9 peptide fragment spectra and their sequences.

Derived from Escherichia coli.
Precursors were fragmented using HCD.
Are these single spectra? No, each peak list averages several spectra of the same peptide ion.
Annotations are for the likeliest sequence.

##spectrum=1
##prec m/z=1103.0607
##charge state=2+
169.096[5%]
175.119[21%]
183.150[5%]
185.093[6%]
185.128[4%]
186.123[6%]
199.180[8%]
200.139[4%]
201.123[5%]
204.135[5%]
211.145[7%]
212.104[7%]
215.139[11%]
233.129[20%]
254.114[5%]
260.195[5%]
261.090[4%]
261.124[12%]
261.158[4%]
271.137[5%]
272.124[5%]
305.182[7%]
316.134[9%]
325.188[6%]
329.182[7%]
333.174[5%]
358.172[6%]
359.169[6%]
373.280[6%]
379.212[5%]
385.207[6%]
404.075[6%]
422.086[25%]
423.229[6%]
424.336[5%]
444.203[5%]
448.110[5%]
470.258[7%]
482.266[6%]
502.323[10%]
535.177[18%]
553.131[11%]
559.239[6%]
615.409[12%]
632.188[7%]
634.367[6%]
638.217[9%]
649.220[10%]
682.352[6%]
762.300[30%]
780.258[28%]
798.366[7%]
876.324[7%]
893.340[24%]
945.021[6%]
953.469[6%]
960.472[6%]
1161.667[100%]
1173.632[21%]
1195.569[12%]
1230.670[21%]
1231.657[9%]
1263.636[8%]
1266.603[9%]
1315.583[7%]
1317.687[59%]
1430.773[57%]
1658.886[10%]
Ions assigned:
* 260.195 = y2 +IK
* 373.280 = y3 +L
* 502.323 = y4 +E
* 615.409 = y5 +I
* 1173.632 = y11
* 1317.687 = y13 +SG
* 1430.773 = y14 +I
* 254.114 = internal PSS-H2O
* 272.124 = internal PSS
* 444.203 = internal PSSTA
* 559.239 = internal PSSTAD
Best hit: M(ox)PSCINIISGPSSTADIELIK
Confidence: 85%
Formula: C94H161N23O33S2
Protein: Uncharacterized protein YkgG (ykgG, P77433)
Species: Escherichia coli

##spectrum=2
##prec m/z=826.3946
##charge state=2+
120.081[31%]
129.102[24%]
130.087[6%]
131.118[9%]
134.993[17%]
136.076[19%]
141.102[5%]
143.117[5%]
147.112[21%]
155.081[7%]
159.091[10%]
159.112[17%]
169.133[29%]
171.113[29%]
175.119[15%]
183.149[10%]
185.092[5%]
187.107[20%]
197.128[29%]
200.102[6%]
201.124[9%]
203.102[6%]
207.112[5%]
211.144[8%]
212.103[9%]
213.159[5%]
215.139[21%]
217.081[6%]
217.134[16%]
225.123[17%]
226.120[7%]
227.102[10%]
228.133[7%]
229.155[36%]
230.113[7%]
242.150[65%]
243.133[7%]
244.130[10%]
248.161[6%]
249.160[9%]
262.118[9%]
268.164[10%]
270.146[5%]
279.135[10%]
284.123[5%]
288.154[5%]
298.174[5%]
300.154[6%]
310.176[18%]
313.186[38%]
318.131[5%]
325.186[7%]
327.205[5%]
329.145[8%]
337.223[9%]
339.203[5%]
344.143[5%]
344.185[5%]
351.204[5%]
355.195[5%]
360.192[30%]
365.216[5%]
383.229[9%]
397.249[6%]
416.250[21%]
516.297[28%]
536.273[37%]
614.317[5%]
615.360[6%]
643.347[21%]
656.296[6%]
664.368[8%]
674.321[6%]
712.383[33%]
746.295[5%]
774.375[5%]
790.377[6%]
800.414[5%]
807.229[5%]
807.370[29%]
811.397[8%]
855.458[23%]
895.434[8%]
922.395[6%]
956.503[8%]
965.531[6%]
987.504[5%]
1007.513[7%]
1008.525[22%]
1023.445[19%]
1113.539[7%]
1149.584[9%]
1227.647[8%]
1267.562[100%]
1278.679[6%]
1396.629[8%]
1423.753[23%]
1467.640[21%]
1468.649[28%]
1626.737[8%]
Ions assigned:
* 175.119 = y1 +R
* 516.297 = y4 +PML
* 615.360 = y5 +V
* 242.150 = b2 +LQ
* 313.186 = b3 +A
* 225.123 = b2-NH3
* 120.081 = imm F
Best hit: LQAEPFTDC(diox)VPMLR
Confidence: 90%
Formula: C71H114N18O23S2
Protein: Methionine import ATP-binding protein MetN (metN, P30750)
Species: Escherichia coli

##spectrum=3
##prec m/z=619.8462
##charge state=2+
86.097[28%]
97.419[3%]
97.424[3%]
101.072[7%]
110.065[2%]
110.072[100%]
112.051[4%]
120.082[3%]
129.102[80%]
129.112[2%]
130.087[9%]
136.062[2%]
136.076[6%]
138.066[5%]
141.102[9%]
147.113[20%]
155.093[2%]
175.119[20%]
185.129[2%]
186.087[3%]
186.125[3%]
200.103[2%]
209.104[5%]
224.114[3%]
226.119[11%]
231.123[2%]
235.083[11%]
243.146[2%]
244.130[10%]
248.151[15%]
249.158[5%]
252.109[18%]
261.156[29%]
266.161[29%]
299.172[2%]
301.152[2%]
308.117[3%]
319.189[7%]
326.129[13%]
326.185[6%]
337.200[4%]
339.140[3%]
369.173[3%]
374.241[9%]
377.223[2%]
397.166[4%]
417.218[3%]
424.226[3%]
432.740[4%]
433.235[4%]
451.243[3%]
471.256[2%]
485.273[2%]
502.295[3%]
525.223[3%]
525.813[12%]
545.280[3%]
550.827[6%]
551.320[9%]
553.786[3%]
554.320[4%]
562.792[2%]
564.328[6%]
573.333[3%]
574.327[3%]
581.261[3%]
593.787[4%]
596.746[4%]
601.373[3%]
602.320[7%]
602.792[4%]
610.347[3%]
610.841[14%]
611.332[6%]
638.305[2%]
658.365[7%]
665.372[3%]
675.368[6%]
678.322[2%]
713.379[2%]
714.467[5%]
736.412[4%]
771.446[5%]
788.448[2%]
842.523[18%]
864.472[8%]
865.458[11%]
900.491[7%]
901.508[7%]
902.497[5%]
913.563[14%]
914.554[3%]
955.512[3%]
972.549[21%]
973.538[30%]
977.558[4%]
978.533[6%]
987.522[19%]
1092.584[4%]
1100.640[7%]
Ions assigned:
* 147.113 = y1 +K
* 261.156 = y2 +N
* 374.241 = y3 +I
* 574.327 = y5 +AQ(deam)
* 675.368 = y6 +T
* 788.448 = y7 +L
* 902.497 = y8 +N
* 973.538 = y9 +A
* 551.320 = y10²⁺ +K
* 266.161 = b2 +HK
* 337.200 = b3 +A
* 451.243 = b4 +N
* 564.328 = b5 +L
* 665.372 = b6 +T
* 736.412 = b7 +A
* 865.458 = b8 +Q(deam)
* 433.235 = b8²⁺
* 978.533 = b9 +I
* 1092.584 = b10 +N
* 129.102 = y1-H2O
* 130.087 = y1-NH3
* 243.146 = y2-H2O
* 244.130 = y2-NH3
* 485.273 = y4-H2O
* 955.512 = y9-H2O
* 248.151 = b2-H2O
* 319.189 = b3-H2O
* 424.226 = b8-H2O²⁺
* 610.841 = precursor-H2O²⁺
* 611.332 = precursor-NH3²⁺
* 186.087 = internal AN
* 299.172 = internal ANL
* 86.097 = imm L/I
* 110.072 = imm H
* 249.158 = b2-H2O 13C
Best hit: HKANLTAQ(deam)INK
Confidence: 99%
Formula: C53H91N17O17
Protein: Small ribosomal subunit protein bS20 (rpsT, P0A7U7)
Species: Escherichia coli

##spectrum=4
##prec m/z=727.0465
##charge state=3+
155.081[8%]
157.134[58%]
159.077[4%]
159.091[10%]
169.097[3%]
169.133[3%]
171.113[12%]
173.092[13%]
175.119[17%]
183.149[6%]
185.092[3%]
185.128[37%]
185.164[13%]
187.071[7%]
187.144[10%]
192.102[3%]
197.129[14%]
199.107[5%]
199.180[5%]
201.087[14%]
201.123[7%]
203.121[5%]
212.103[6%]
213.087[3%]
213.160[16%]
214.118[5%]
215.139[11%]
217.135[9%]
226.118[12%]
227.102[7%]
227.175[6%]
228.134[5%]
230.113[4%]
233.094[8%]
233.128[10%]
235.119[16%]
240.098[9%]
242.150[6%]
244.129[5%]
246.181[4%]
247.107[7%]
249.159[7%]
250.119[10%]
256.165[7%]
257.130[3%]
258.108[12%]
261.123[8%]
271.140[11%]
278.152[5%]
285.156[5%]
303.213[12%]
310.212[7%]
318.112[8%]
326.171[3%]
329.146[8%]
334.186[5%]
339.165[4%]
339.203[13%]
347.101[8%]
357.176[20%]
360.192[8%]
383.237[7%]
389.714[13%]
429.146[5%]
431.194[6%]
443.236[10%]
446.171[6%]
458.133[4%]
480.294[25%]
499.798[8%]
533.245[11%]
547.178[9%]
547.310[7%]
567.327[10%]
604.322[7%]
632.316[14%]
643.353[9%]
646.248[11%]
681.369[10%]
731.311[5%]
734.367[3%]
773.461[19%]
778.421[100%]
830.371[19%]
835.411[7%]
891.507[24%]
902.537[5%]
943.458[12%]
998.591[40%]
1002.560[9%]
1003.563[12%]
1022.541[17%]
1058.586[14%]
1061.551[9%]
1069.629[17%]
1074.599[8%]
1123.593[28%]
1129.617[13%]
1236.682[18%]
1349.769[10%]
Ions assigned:
* 246.181 = y2 +VK
* 383.237 = y3 +H
* 480.294 = y4 +P
* 567.327 = y5 +S
* 681.369 = y6 +N
* 778.421 = y7 +P
* 389.714 = y7²⁺
* 891.507 = y8 +L
* 1022.541 = y9 +M
* 1123.593 = y10 +T
* 1236.682 = y11 +I
* 1349.769 = y12 +I
* 185.128 = b2 +AI
* 256.165 = b3 +A
* 731.311 = b7
* 830.371 = b8 +V
* 943.458 = b9 +I
* 157.134 = a2
* 318.112 = internal CDV
* 329.146 = internal AEQ
* 334.186 = internal PHV
* 347.101 = internal QCD
* 431.194 = internal CDVI
* 443.236 = internal TMLP
* 446.171 = internal QCDV
* 533.245 = internal PNSPH
* 632.316 = internal PNSPHV
Best hit: AIAEQCDVIITMLPNSPHVK
Confidence: 99%
Formula: C95H159N25O29S2
Protein: 2-hydroxy-3-oxopropionate reductase (garR, P0ABQ2)
Species: Escherichia coli

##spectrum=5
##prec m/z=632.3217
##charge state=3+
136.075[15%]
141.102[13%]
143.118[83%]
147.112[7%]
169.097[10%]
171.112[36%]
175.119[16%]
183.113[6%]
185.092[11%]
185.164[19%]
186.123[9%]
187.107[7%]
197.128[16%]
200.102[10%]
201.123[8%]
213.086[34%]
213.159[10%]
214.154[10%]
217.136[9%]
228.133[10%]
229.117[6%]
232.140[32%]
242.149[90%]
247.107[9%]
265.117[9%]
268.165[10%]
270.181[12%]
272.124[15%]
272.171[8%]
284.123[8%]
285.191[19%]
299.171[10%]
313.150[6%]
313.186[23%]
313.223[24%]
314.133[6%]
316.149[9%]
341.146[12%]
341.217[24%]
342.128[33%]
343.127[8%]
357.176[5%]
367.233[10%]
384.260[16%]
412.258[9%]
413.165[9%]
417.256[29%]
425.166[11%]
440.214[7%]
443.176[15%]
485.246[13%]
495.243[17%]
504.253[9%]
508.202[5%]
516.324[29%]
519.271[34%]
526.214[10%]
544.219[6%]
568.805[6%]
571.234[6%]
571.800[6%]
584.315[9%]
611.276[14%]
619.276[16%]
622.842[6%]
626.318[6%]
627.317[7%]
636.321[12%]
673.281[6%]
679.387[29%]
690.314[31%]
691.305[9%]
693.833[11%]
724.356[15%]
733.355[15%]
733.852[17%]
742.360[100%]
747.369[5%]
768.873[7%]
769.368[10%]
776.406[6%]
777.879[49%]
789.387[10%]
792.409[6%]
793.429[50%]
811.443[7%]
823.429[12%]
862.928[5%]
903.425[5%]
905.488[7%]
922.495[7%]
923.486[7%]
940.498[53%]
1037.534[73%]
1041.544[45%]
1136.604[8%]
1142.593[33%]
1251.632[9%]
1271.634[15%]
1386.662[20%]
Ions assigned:
* 147.112 = y1 +K
* 485.246 = y4 +H(cam)SG
* 584.315 = y5 +V
* 811.443 = y7 +NI
* 1037.534 = y9 +PE
* 519.271 = y9²⁺
* 1136.604 = y10 +V
* 568.805 = y10²⁺
* 1251.632 = y11 +D
* 626.318 = y11²⁺
* 862.928 = y16²⁺
* 171.112 = b2 +GI
* 357.176 = b4 +EG
* 186.123 = y2-H2O
* 187.107 = y2-NH3
* 679.387 = y6-H2O
* 793.429 = y7-H2O
* 143.118 = a2
* 316.149 = internal SLD
* 341.146 = internal PEN
* 440.214 = internal VPEN
* 747.369 = internal PENIVH(cam)
Best hit: GIEGSSLDVPENIVH(cam)SGK
Confidence: 95%
Formula: C80H131N23O30
Protein: Nucleotide-binding protein YajQ (yajQ, P0A8E7)
Species: Escherichia coli

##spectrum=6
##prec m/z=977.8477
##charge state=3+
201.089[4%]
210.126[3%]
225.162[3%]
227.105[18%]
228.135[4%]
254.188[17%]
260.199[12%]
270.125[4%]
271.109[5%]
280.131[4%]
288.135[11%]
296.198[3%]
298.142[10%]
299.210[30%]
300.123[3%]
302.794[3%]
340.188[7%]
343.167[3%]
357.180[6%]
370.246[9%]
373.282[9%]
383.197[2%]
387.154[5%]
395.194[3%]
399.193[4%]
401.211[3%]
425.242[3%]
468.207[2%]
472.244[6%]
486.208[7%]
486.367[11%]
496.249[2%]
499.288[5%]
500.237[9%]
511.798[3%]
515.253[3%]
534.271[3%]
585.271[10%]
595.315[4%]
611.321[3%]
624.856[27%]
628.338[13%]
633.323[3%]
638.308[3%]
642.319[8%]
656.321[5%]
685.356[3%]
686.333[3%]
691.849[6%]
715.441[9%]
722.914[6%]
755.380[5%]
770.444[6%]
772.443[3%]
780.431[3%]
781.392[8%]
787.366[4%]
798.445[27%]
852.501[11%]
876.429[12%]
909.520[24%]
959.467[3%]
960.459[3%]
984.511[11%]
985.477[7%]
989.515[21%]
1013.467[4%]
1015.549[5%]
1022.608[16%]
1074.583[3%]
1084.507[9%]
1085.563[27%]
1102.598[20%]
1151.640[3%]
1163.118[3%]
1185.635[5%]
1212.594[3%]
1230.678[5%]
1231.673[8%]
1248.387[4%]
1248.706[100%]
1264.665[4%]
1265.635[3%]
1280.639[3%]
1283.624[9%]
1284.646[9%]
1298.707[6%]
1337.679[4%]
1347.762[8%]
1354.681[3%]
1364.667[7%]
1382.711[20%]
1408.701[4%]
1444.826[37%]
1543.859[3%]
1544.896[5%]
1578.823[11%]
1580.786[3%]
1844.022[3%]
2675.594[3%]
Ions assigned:
* 260.199 = y2 +IK
* 373.282 = y3 +L
* 486.367 = y4 +L
* 715.441 = y6 +ND
* 852.501 = y7 +H
* 909.520 = y8 +G
* 1022.608 = y9 +L
* 511.798 = y9²⁺
* 1151.640 = y10 +E
* 1248.706 = y11 +P
* 624.856 = y11²⁺
* 1347.762 = y12 +V
* 1444.826 = y13 +P
* 722.914 = y13²⁺
* 772.443 = y14²⁺ +V
* 628.338 = b6
* 1230.678 = y11-H2O
* 1231.673 = y11-NH3
* 225.162 = b2-NH3
* 296.198 = b3-NH3
* 425.242 = b4-NH3
* 686.333 = b11-NH3²⁺
* 340.188 = internal PEL
* 343.167 = internal NDL
* 387.154 = internal AEEG
* 534.271 = internal PELGH
Best hit: LKAEEGIWMT(gg)DVPVPELGHNDLLIK
Confidence: 99%
Formula: C132H211N33O40S
Protein: L-threonine 3-dehydrogenase (tdh, P07913)
Species: Escherichia coli

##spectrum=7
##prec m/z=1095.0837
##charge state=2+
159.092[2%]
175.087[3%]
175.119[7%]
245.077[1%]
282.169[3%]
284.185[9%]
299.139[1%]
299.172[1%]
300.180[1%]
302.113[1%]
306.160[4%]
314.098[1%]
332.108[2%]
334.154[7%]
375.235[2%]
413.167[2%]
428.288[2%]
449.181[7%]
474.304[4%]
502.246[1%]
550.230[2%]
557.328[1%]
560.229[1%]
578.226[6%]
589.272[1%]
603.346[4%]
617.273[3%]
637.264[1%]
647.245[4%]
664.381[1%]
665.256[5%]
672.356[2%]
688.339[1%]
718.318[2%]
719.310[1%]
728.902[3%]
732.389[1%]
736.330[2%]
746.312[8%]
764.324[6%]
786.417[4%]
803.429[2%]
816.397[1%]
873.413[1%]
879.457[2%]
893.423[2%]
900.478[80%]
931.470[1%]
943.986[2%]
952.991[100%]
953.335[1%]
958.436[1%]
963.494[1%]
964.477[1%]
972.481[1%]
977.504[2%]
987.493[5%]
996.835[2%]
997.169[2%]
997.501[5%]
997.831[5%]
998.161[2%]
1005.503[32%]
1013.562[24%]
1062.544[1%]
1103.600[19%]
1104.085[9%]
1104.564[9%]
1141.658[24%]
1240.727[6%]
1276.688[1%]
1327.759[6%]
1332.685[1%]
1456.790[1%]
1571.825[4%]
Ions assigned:
* 175.119 = y1 +R
* 375.235 = y3 +TV
* 474.304 = y4 +V
* 603.346 = y5 +E
* 732.389 = y6 +E
* 803.429 = y7 +A
* 900.478 = y8 +P
* 1013.562 = y9 +I
* 1141.658 = y10 +K
* 1240.727 = y11 +V
* 1327.759 = y12 +S
* 664.381 = y12²⁺
* 1456.790 = y13 +E
* 728.902 = y13²⁺
* 1571.825 = y14 +D
* 786.417 = y14²⁺
* 879.457 = y15²⁺ +W
* 952.991 = y16²⁺ +F
* 943.986 = y16-H2O²⁺
* 245.077 = internal DE
* 302.113 = internal WD
* 306.160 = internal FW-CO
* 314.098 = internal DES-H2O
* 332.108 = internal DES
* 334.154 = internal FW
* 428.288 = internal SVKI
* 449.181 = internal FWD
* 578.226 = internal FWDE
* 159.092 = imm W
Best hit: GVKFWDESVKIPAEEVTVR
Confidence: 99%
Formula: C100H157N25O30
Protein: Argininosuccinate synthase (argG, P0A6E4)
Species: Escherichia coli

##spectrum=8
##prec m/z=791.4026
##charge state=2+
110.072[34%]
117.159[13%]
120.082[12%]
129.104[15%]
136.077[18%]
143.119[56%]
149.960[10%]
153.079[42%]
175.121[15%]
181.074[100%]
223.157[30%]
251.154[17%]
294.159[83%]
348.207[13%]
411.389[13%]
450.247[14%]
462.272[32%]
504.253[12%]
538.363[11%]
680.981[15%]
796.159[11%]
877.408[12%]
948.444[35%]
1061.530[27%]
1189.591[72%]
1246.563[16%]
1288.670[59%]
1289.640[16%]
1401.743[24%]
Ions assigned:
* 175.121 = y1 +R
* 462.272 = y4 +ISS
* 877.408 = y8
* 948.444 = y9 +A
* 1061.530 = y10 +I
* 1189.591 = y12 +GA
* 1288.670 = y13 +V
* 1401.743 = y14 +I
* 181.074 = b1 +(carb)-H
* 294.159 = b2 +I
* 450.247 = b4 +VG
* 153.079 = a1
* 110.072 = imm H
Best hit: (carb)-HIVGAIANEGDISSR
Confidence: 99%
Formula: C65H108N22O24
Protein: ATP-dependent RNA helicase DeaD (deaD, P0A9P6)
Species: Escherichia coli

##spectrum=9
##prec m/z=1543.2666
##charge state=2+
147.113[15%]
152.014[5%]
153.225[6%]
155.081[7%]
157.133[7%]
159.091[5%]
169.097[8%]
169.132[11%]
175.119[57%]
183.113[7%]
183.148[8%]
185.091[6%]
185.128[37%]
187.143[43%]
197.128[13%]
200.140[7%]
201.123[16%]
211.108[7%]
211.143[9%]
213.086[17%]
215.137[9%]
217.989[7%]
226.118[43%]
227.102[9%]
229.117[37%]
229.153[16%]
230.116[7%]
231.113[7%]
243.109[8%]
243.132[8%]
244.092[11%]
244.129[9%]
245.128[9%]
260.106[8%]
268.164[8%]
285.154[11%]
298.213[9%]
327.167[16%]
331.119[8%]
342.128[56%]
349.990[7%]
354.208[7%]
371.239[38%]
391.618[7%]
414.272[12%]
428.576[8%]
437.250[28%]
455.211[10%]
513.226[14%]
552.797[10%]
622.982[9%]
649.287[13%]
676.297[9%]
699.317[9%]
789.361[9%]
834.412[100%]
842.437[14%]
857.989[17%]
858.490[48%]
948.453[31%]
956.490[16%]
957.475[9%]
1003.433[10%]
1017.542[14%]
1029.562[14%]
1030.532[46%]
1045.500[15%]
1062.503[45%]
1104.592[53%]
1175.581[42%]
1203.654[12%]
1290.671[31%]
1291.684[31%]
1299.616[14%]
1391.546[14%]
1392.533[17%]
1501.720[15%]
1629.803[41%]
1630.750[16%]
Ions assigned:
* 175.119 = y1 +R
* 437.250 = y3 +YV
* 834.412 = y7
* 948.453 = y8 +N
* 1062.503 = y9 +N
* 1175.581 = y10 +L
* 1629.803 = y14
* 185.128 = b2 +IA
* 298.213 = b3 +I
* 1291.684 = b13-CH4SO
* 157.133 = a2
* 285.154 = internal QVG
* 342.128 = internal PDE
* 455.211 = internal PDEI
Best hit: IAIM(ox)QNGEVVQVGTPDEILNNPANDYVR
Confidence: 90%
Formula: C132H213N37O46S
Protein: Glycine betaine/proline betaine transport system ATP-binding protein ProV (proV, P14175)
Species: Escherichia coli